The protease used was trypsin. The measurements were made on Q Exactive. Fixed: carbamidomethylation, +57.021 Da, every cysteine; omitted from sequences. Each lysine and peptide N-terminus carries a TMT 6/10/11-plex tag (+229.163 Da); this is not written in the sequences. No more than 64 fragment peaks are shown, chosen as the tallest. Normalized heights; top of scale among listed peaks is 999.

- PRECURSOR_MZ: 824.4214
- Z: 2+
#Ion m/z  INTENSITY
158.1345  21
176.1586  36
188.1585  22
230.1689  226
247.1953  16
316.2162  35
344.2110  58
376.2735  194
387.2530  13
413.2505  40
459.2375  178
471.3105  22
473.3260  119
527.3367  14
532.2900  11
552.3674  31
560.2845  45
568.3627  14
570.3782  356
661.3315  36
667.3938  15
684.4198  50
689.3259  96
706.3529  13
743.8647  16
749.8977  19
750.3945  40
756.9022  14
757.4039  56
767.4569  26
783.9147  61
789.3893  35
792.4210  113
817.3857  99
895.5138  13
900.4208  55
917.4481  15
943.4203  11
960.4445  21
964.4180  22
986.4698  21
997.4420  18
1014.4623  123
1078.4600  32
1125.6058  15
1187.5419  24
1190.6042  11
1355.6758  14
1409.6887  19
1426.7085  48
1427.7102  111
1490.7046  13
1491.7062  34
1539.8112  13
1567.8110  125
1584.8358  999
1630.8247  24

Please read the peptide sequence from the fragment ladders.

At charge 2+, a precursor m/z of 824.4214 gives a neutral mass of 1646.828 Da.

y series, read from the C-terminus, beginning at water plus a proton (19.018):
y1 376.2735: +357.2557 = K(+229.16)
y2 473.3260: +97.0525 = P
y3 570.3782: +97.0522 = P
y4 684.4198: +114.0416 = N
Subtracting the last y ion from MH+: 963.42 = an open gap

b ladder as read from the N-terminus, with a proton (1.007) as the base:
b1 344.2110: +343.2037 = N with the terminal +229.16
b2 459.2375: +115.0265 = D
b3 560.2845: +101.0470 = T
b4 689.3259: +129.0414 = E
b5 817.3857: +128.0598 = Q
b6 964.4180: +147.0323 = M(+15.99)
b7 1078.4600: +114.0420 = N
Last b -> MH+ - H2O (whole peptide): 551.36 = an open gap

Assigned peptide NDTEQM[+15.9949]NPPK, theoretical mass 1646.834 Da.

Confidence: 99%
Ions assigned: 376.2735 y1; 473.3260 y2; 570.3782 y3; 684.4198 y4; 344.2110 b1; 459.2375 b2; 560.2845 b3; 689.3259 b4; 817.3857 b5; 964.4180 b6; 1078.4600 b7; 552.3674 y3-H2O; 667.3938 y4-NH3; 767.4569 y5-CH4SO; 895.5138 y6-CH4SO; 1125.6058 y8-CH4SO; 900.4208 b6-CH4SO; 1014.4623 b7-CH4SO; 316.2162 a1; 532.2900 a3; 661.3315 a4; 789.3893 a5; 792.4210 precursor-CH4SO++; 230.1689 intact tag